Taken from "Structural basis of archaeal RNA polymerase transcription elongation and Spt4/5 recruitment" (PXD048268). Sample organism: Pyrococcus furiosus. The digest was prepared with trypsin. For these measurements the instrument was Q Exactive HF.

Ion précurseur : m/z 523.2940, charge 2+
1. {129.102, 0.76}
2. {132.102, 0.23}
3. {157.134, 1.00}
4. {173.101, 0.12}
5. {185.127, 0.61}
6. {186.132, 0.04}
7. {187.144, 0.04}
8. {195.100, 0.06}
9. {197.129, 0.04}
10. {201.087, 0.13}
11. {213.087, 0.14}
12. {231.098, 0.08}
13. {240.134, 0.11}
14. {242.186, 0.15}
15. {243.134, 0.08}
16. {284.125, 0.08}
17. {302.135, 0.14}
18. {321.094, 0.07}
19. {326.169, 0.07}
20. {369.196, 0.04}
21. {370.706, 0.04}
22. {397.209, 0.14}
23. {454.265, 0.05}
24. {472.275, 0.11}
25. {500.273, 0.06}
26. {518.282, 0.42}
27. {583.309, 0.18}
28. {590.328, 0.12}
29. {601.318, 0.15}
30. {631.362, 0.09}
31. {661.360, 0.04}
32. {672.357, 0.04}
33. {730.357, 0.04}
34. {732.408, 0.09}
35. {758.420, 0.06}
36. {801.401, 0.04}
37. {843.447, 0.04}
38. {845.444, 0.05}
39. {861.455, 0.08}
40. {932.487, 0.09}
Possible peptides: {"LAETIKEEL": "very high, 99%"}
PTMs: none
Elemental formula: C46H80N10O17
Monoisotopic mass: 1044.5703 Da
Precursor error: +3.0 ppm
Matched intensity: 63%
Bond coverage: 6 of 8
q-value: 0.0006
Protein: Aspartate aminotransferase (PF0121, Q8U4G7)
Residues: 405-413
Organism: Pyrococcus furiosus
Precursor neutral mass: 1044.573 Da
Residues the ladder does not order: K6-E8
Identified fragments: 132.10 (y1) | 157.13 (a2) | 185.13 (b2) | 186.13 (b2 13C) | 201.09 (AE internal) | 213.09 (ET-H2O internal) | 231.10 (ET internal) | 242.19 (IK internal) | 243.13 (y2-H2O) | 302.14 (AET internal) | 397.21 (b4-H2O) | 472.28 (ETIK internal) | 500.27 (y4-H2O) | 518.28 (y4) | 631.36 (y5) | 732.41 (y6) | 843.45 (y7-H2O) | 861.46 (y7) | 932.49 (y8)